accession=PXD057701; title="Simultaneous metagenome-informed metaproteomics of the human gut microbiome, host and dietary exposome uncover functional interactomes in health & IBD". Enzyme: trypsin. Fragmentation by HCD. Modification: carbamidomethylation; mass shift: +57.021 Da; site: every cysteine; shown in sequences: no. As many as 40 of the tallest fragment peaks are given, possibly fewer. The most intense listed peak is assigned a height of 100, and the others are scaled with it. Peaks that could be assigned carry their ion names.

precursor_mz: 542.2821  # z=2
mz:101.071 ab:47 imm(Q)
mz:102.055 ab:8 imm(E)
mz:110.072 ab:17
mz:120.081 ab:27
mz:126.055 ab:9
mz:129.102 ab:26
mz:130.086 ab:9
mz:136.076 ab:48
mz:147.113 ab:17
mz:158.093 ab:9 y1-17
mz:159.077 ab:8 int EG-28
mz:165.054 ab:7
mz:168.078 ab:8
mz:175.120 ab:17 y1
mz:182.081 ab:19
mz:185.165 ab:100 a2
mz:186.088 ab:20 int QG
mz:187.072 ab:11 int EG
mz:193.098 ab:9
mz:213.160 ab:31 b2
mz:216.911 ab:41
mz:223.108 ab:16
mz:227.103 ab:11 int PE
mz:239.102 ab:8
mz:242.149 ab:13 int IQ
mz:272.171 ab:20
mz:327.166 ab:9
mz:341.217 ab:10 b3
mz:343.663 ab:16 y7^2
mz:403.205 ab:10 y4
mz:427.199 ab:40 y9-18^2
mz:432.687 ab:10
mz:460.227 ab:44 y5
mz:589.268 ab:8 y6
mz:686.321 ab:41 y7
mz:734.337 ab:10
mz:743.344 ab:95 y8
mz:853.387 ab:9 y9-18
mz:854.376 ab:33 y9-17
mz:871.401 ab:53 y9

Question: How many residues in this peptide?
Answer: Peptide length = 11 residues.

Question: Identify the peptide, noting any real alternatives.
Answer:
* VIQGPEGGGNR, probability 0.99

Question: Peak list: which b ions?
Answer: b2 and b3.

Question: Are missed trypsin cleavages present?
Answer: Missed sites: 0.

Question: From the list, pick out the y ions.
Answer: y1, y4, y5, y6, y7, y8 and y9.